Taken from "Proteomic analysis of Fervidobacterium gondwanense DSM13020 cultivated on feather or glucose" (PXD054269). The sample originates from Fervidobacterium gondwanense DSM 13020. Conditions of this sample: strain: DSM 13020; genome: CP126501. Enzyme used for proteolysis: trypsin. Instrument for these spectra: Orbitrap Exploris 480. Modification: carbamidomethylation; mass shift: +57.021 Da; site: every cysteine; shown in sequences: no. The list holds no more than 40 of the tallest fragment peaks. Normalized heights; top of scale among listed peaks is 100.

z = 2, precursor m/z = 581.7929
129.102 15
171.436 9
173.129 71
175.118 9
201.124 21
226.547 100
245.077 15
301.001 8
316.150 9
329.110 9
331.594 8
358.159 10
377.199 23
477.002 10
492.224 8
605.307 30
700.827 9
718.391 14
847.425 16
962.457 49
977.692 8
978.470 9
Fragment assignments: y(1) (175.12), y(3) (377.20), y(4) (492.22), y(5) (605.31), y(6) (718.39), y(7) (847.43), y(8) (962.46), b(2) (201.12), b(3) (316.15), a(2) (173.13), int. DE (245.08), int. LDE (358.16)
Best match: SLDELIDMAR
Probability correct: 99%
Modifications: none | Molecular formula: C48H83N13O18S | Monoisotopic mass: 1161.5700 Da | Precursor mass error: +1.1 ppm | Backbone bonds with an ion: 7 of 9 | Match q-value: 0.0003 | Organism: Fervidobacterium gondwanense | Observed mass: 1161.571 Da